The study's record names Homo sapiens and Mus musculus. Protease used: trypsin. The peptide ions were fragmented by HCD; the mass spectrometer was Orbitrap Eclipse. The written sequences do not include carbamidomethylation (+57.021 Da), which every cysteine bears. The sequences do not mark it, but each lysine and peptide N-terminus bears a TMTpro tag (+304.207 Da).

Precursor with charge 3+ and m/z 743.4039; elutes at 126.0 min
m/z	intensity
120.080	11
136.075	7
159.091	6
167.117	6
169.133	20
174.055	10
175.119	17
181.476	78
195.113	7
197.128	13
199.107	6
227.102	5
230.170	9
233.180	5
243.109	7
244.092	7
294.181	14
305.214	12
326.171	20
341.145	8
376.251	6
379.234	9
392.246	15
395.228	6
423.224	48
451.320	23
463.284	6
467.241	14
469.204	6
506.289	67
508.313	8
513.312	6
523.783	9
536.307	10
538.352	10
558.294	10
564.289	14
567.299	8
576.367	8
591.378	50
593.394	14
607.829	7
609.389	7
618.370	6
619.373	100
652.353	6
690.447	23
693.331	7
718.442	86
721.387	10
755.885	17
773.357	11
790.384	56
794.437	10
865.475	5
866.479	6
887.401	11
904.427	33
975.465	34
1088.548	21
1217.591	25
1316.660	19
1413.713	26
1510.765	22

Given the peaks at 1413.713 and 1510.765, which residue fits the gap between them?
A difference of 97.052 is observed; it matches proline (P), residue mass 97.053.

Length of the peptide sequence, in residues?
Residues: 17.

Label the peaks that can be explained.
175.12 (y1 +R); 564.29 (y4 +NQF); 693.33 (y5 +E); 790.38 (y6 +P); 904.43 (y7 +N); 975.47 (y8 +A); 1088.55 (y9 +L); 1217.59 (y10 +E); 1316.66 (y11 +V); 1413.71 (y12 +P); 1510.77 (y13 +P); 755.89 (y13²⁺); 392.25 (b1 +S); 506.29 (b2 +N); 619.37 (b3 +L); 718.44 (b4 +V); 773.36 (y6-NH3); 887.40 (y7-NH3); 591.38 (a3); 690.45 (a4); 167.12 (internal-PP-CO); 169.13 (internal-VP-CO); 195.11 (internal-PP); 197.13 (internal-VP); 199.11 (internal-PE-CO); 227.10 (internal-PE); 243.11 (internal-NQ); 244.09 (internal-EN); 294.18 (internal-VPP); 326.17 (internal-PVE); 341.15 (internal-NPE); 423.22 (internal-PPVE); 469.20 (internal-PENQ); 536.31 (internal-PPVEL); 120.08 (F immonium); 305.21 (intact tag)

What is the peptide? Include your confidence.
SNLVPPVELANPENQFR - near certain